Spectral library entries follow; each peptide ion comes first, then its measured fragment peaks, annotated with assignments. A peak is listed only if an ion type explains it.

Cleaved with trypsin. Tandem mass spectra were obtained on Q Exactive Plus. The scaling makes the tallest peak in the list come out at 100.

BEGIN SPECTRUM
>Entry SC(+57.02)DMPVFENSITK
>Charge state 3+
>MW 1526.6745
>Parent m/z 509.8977
# Ion m/z;abundance;ion
120.081;100;imm F
129.102;29;y1-H2O+
130.086;18;y1-NH3+
147.112;18;y1+
169.133;5;int(PV-CO)
187.143;3;int(IT-CO)
197.129;4;int(PV)
215.139;4;int(IT)
248.160;11;y2+
363.096;37;b3+
494.139;14;b4+
562.320;12;y5+
591.191;4;b5+
691.362;14;y6+
838.430;21;y7+
END SPECTRUM
Probability correct: 0.99

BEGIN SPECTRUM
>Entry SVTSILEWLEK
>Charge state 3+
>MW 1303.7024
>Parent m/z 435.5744
# Ion m/z;abundance;ion
102.055;27;imm E
129.102;21;y1-H2O+
130.086;17;y1-NH3+
147.112;30;y1+
159.092;42;imm W
159.112;100;a2+
187.107;53;b2+
215.138;6;int(LE-CO)
243.134;16;int(LE)
258.145;43;y2-H2O+
270.145;8;b3-H2O+
276.155;44;y2+
284.159;19;int(TSI-H2O)
302.172;6;int(TSI)
316.129;8;int(EW)
357.175;46;b4-H2O+
375.185;6;b4+
389.239;31;y3+
429.210;9;int(LEW)
470.258;23;b5-H2O+
575.319;53;y4+
686.348;10;y5-H2O+
704.361;42;y5+
817.443;18;y6+
END SPECTRUM
Probability correct: 0.99

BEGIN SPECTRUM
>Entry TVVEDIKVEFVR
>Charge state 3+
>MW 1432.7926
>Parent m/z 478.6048
# Ion m/z;abundance;ion
102.055;9;imm E
120.081;30;imm F
173.128;100;a2+
175.119;19;y1+
201.123;36;b2+
229.118;15;int(VE)
245.076;8;int(ED)
344.145;19;int(VED)
421.255;3;y3+
429.238;4;b4+
550.298;15;y4+
617.345;5;y10++
649.364;27;y5+
777.463;23;y6+
890.546;7;y7+
1005.570;3;y8+
END SPECTRUM
Probability correct: 0.99

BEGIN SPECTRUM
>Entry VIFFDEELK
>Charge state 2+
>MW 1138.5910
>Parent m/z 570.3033
# Ion m/z;abundance;ion
84.081;6;imm K-NH3
86.097;86;imm L/I
120.081;35;imm F
129.102;6;y1-H2O+
130.086;3;y1-NH3+
147.112;6;y1+
185.164;100;a2+
213.159;25;b2+
245.075;6;int(DE)
259.091;6;int(EE)
260.196;10;y2+
267.148;8;int(FF-CO)
295.144;2;int(FF)
371.227;5;y3-H2O+
374.118;12;int(DEE)
389.235;6;y3+
410.171;7;int(FFD)
500.271;3;y4-H2O+
518.281;7;y4+
521.186;10;int(FDEE)
633.306;14;y5+
780.374;23;y6+
927.441;62;y7+
END SPECTRUM
Probability correct: 0.99